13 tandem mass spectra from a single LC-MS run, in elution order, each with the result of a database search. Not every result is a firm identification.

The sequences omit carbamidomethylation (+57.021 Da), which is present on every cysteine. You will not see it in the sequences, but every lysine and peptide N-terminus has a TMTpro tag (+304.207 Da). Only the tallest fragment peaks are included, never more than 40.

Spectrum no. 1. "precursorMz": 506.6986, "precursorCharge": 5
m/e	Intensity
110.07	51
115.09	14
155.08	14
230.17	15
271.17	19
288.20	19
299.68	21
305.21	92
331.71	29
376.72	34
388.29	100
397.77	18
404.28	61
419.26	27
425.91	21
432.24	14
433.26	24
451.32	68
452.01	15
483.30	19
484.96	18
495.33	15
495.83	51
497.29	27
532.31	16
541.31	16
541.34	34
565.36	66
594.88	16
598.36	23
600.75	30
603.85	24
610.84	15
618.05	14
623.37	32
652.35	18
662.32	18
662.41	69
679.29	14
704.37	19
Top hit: VHGPGIQSGT[Dehydrated]TNKPNK (low, 45%); VHGPGIQS[Dehydrated]GTTNKPNK (very low, 30%); VHGPGIQSGTT[Dehydrated]NKPNK (very low, 10%)
Localization is not certain.
Measured neutral mass: 2528.457 Da
Annotated peaks under the best match:
immonium H 110.07
int(GP) 155.08
b2++ 271.17
b3++ 299.68
intact tag 305.21
y3++ 331.71
b5++ 376.72
b1 404.28
b6++ 433.26
y1 451.32
b7++ 497.29
b2 541.34
y2 565.36
b3 598.36
b10++ 610.84
b13+++ 623.37
b11-H2O++ 652.35
y3 662.41

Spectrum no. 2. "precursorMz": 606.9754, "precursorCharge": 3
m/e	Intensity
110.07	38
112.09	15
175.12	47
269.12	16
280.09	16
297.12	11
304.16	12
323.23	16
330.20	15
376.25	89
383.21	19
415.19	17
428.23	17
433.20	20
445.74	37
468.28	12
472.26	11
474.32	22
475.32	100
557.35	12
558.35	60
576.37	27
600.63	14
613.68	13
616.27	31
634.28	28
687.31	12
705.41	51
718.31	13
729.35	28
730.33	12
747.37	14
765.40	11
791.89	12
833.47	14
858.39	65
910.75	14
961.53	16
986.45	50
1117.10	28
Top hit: AVTEQGAE[Dehydrated]LSNEER (moderate, 75%); AVTEQGAELS[Dehydrated]NEER (very low, 10%)
Localization is not certain.
Measured neutral mass: 1817.904 Da
Annotated peaks under the best match:
immonium R-NH3 112.09
y1 175.12
y2 304.16
b1 376.25
y3-H2O 415.19
y3 433.20
b2 475.32
b3-H2O 558.35
b3 576.37
y5-H2O 616.27
y5 634.28
b4 705.41
y6-H2O 729.35
y6-NH3 730.33
y6 747.37
b5 833.47
y7 858.39
b7 961.53
y9 986.45

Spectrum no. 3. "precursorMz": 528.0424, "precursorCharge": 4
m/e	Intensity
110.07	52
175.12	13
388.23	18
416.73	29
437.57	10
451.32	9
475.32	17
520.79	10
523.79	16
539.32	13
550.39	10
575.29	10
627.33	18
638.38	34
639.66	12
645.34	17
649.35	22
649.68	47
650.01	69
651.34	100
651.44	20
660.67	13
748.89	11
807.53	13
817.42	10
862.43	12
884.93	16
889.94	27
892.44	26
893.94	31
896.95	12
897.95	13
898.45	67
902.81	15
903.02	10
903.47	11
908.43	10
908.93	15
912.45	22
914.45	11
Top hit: unidentified
Measured neutral mass: 2108.140 Da

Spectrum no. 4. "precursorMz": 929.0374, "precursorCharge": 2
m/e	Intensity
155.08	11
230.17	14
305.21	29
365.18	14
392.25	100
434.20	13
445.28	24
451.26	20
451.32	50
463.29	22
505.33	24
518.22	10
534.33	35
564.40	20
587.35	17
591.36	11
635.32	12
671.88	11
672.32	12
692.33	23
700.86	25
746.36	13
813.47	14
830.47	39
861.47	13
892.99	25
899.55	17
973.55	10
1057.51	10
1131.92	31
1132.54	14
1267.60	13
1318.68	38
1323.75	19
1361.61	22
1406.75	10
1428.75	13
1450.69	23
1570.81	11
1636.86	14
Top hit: SAAPAGAQTFSLK (very high, 99%)
Elemental formula: C71[13C]14H139N17[15N]4O24
Monoisotopic mass: 1856.0653 Da
Measured neutral mass: 1856.060 Da
Order taken from the database: P4-A7, T9-S11
Annotated peaks:
intact tag 305.21
b1 392.25
b2-H2O 445.28
y1 451.32
b2 463.29
b3 534.33
y2 564.40
b7 830.47
y5 899.55
y10 1323.75
b12 1406.75

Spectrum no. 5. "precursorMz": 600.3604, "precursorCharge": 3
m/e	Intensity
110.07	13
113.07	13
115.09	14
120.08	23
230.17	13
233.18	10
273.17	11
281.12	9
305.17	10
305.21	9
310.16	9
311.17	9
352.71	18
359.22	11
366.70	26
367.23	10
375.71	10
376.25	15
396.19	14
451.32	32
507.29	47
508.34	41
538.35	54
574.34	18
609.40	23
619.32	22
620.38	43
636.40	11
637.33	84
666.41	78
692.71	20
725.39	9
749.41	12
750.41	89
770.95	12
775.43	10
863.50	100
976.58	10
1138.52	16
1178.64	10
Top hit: ACTILLRGASK as its M+1 isotope (high, 90%)
Elemental formula: C66[13C]14H142N18[15N]4O21S
Monoisotopic mass: 1797.0792 Da
Measured neutral mass: 1798.059 Da (M+1 peak)
Order taken from the database: C2-T3
Annotated peaks:
intact tag 305.21
b1 376.25
y1 451.32
y2 538.35
y3 609.40
b3-H2O 619.32
b3 637.33
y4 666.41
b4 750.41
b5 863.50
b6 976.58

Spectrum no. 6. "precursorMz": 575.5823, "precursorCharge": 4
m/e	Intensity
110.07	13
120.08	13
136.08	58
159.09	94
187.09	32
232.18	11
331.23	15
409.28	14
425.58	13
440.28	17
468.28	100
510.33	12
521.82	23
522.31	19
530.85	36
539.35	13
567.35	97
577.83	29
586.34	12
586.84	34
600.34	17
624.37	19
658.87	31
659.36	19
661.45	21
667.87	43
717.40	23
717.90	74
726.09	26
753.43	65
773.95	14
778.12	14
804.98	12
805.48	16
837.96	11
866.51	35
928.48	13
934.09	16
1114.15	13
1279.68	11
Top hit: YVWLVYEQD[Dehydrated]RPLK (high, 85%)
Elemental formula: C98[13C]14H169N21[15N]4O26
Monoisotopic mass: 2298.3022 Da
Measured neutral mass: 2298.300 Da
Order taken from the database: Q8-D9, P11-K13
Annotated peaks:
immonium Y 136.08
immonium W 159.09
y3++ 331.23
y4++ 409.28
a1 440.28
b1 468.28
y6++ 521.82
a2 539.35
b2 567.35
y7-NH3++ 577.83
y7++ 586.34
y8-H2O++ 658.87
y8-NH3++ 659.36
y3 661.45
y8++ 667.87
y9++ 717.40
b3 753.43
y10++ 773.95
b4 866.51

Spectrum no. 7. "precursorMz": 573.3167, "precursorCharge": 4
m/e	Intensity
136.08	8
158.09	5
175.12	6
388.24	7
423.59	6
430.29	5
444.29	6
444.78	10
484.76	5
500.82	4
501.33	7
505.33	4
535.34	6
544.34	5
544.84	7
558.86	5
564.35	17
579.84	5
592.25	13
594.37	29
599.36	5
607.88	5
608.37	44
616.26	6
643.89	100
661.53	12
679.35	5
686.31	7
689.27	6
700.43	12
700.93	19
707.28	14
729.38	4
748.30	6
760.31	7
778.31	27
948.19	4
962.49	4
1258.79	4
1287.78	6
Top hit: RLEAIISGAALLADSSCT[Dehydrated]R (very low, 35%); RLEAIISGAALLADS[Dehydrated]SCTR (very low, 25%); RLEAIISGAALLADSS[Dehydrated]CTR (very low, 25%)
Localization is not certain.
Measured neutral mass: 2289.238 Da
Annotated peaks under the best match:
y1-NH3 158.09
y1 175.12
b5++ 444.29
b6++ 500.82
b7-H2O++ 535.34
b7++ 544.34
b7++ isotope 544.84
y5 592.25
b9-H2O++ 599.36
b9++ 608.37
b10++ 643.89
y6-H2O 689.27
b11++ 700.43
b11++ isotope 700.93
y6 707.28
y7-H2O 760.31
y7 778.31

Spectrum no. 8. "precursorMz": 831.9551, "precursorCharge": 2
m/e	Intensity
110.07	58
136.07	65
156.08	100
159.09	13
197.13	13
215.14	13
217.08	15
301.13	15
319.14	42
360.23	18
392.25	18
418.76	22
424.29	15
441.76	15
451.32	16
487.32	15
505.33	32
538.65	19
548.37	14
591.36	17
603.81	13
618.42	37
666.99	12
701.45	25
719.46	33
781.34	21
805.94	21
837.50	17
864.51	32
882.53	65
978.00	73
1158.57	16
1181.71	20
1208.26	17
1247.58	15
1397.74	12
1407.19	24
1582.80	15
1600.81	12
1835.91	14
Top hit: SIITYVVTYYH (very high, 99%)
Elemental formula: C74[13C]7H120N14[15N]2O21
Monoisotopic mass: 1661.8989 Da
Measured neutral mass: 1661.896 Da
Order taken from the database: V6-T8
Annotated peaks:
immonium H 110.07
immonium Y 136.07
y1 156.08
int(IT-H2O) 197.13
int(IT) 215.14
y2-H2O 301.13
y2 319.14
b1 392.25
b2-H2O 487.32
b2 505.33
b3 618.42
b4-H2O 701.45
b4 719.46
b5-H2O 864.51
b5 882.53
y9 1158.57
b8 1181.71

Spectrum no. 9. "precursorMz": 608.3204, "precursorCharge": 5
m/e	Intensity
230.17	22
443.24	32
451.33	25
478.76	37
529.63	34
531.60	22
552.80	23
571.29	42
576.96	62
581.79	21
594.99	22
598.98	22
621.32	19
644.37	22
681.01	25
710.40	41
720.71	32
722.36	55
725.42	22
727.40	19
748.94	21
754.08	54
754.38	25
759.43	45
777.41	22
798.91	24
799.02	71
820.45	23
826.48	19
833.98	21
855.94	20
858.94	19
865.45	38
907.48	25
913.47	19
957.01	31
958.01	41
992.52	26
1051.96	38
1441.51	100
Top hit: HSQDLAFLSM[Oxidation]LNDIAAVPATAMPFR as its M+1 isotope (low, 40%)
Measured neutral mass: 3036.566 Da (M+1 peak)
Annotated peaks:
b5++ 443.24
b6++ 478.76
y5 621.32
y6 722.36
b4-H2O 754.38

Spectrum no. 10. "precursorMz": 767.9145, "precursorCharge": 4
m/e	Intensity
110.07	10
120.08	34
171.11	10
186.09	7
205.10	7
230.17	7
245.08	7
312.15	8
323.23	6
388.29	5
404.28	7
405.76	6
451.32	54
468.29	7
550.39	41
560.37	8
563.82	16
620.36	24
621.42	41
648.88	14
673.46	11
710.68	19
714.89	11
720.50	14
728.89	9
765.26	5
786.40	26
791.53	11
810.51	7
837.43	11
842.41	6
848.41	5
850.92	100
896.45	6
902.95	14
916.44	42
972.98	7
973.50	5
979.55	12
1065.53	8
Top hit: VVGIHMQGLGCDEMLQGFAVAVK as its M+1 isotope (very high, 99%)
Elemental formula: C123[13C]14H225N31[15N]4O37S3
Monoisotopic mass: 3066.6314 Da
Measured neutral mass: 3067.629 Da (M+1 peak)
Order taken from the database: V2-G3, M6-G8, Q16-G17
Annotated peaks:
immonium H 110.07
immonium F 120.08
int(GI) 171.11
int(QG) 186.09
int(GF) 205.10
int(DE) 245.08
b1 404.28
b5++ 405.76
y1 451.32
y2 550.39
b3 560.37
b8++ 563.82
b9++ 620.36
y3 621.42
b10++ 648.88
b4 673.46
y4 720.50
b11++ 728.89
b12++ 786.40
y5 791.53
b5 810.51
b13-NH3++ 842.41
b13++ 850.92
b14++ 916.44
b15++ 972.98
b17++ 1065.53

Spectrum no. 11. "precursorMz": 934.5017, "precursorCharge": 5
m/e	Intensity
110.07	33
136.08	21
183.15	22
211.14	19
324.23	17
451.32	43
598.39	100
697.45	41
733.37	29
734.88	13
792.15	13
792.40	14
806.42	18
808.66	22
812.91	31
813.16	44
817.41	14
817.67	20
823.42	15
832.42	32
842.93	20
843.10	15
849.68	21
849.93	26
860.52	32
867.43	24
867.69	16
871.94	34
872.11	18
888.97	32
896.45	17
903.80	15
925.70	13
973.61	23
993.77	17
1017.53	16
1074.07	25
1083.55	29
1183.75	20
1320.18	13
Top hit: VMDRPGNYVEPTIVTGLGHDASIAHTETFAPILYVFK as its M+1 isotope (high, 90%)
Elemental formula: C202[13C]14H334N48[15N]4O60S
Monoisotopic mass: 4666.4755 Da
Measured neutral mass: 4667.472 Da (M+1 peak)
Order taken from the database: V1-E10, P11-T12, V14-G16, G18-A21, I23-A30, P31-I32
Annotated peaks:
immonium H 110.07
immonium Y 136.08
int(PI-CO) 183.15
int(PI) 211.14
int(PIL) 324.23
y1 451.32
y2 598.39
y3 697.45
b10++ 733.37
b12-H2O++ 823.42
b12++ 832.42
b21+++ 843.10
y4 860.52
b22+++ 872.11
b13++ 888.97
y5 973.61
b16++ 1017.53
b17++ 1074.07
y7 1183.75

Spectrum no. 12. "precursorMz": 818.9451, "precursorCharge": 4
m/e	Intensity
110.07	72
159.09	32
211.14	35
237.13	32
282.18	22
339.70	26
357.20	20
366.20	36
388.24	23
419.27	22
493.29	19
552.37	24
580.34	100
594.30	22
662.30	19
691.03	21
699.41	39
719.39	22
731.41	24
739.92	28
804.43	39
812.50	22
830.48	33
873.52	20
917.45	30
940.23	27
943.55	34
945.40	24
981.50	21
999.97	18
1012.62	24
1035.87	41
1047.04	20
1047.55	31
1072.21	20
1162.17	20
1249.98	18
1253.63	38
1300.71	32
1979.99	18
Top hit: GGPQSVIHVLADEVQHCQSILNSLLPR as its M+1 isotope (high, 90%)
Elemental formula: C136[13C]7H236N40[15N]2O43S
Monoisotopic mass: 3270.7468 Da
Measured neutral mass: 3271.751 Da (M+1 peak)
Order taken from the database: G1-S5, H8-V9, A11-D12, V14-Q15, C17-Q18, S19-I20, N22-R27
Annotated peaks:
immonium H 110.07
y6 699.41
y12++ 719.39
b5 731.41
b12++ 739.92
b13++ 804.43
y7 812.50
b6 830.48
b7 943.55
y17-H2O++ 981.50
y9 1012.62
y18++ 1047.04
y18++ isotope 1047.55
y11 1300.71
y17 1979.99

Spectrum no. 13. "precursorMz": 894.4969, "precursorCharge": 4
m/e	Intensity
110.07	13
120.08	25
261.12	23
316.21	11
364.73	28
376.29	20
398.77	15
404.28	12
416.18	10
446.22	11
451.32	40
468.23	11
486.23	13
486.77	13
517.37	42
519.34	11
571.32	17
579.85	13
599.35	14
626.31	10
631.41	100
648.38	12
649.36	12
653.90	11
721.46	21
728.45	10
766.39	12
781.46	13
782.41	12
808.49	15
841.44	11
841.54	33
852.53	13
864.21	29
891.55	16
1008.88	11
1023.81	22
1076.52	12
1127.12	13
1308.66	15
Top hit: VLNPLLPYGPALIEHCLLEN[Deamidated]GFSGNVK as its M+1 isotope (moderate, 80%); VLNPLLPYGPALIEHCLLENGFSGNVK as its M+2 isotope (very low, 5%)
Either deamidation, or the instrument picked a heavier isotope.
Measured neutral mass: 3573.958 Da (M+1 peak)
Annotated peaks under the best match:
immonium H 110.07
immonium F 120.08
int(PY) 261.12
a1 376.29
b1 404.28
y1 451.32
int(PYGPA) 486.23
b2 517.37
b3 631.41
y4 721.46
b4 728.45
y5 808.49
b5 841.54

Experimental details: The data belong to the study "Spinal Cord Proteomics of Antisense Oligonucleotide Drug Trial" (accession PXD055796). Sample from Homo sapiens. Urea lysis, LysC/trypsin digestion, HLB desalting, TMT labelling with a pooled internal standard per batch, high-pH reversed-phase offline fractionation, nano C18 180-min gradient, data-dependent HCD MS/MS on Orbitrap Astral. Sample conditions: run type: fraction series; material: spinal cord tissue; extract: high-pH reversed-phase peptide fraction; fraction: 23. Digestion: trypsin. Precursors were fragmented using HCD; instrument: Orbitrap Astral.